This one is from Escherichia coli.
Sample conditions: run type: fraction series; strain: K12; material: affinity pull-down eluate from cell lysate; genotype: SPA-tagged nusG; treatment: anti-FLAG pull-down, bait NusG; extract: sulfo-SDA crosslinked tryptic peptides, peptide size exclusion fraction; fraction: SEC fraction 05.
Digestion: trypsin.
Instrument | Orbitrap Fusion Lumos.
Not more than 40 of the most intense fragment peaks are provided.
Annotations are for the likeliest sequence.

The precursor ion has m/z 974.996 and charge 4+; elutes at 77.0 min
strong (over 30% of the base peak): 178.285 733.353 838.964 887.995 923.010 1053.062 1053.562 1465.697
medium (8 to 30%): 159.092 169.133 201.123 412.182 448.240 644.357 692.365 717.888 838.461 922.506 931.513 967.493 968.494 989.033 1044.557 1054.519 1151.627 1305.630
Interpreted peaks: 448.240 y4 | 692.365 y6 | 967.493 y8 | 1054.519 y9 | 1465.697 y13 | 733.353 y13++ | 1305.630 y23++ | 644.357 b11++ | 717.888 b12++ | 838.461 b14++ | 887.995 b15++ | 931.513 b16++ | 1053.062 b18++ | 922.506 b16-H2O++ | 1044.557 b18-NH3++ | 412.182 int(PANE) | 159.092 immonium W | 838.964 b14++ isotope | 968.494 y8 isotope | 1053.562 b18++ isotope
Hits:
- TLQHIETLITHFLQVSWGPVMPANESFQMIEATK [90%]
PTMs: none; Monoisotopic mass: 3895.9641 Da; Share of listed intensity explained: 72%; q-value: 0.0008; Species: Escherichia coli; Precursor neutral mass: 3895.955 Da; Order not fixed by the main ion series: T1-H11, L13-Q14, W17-G18, P19-M21, P22-E25, F27-Q28, M29-I30, E31-K34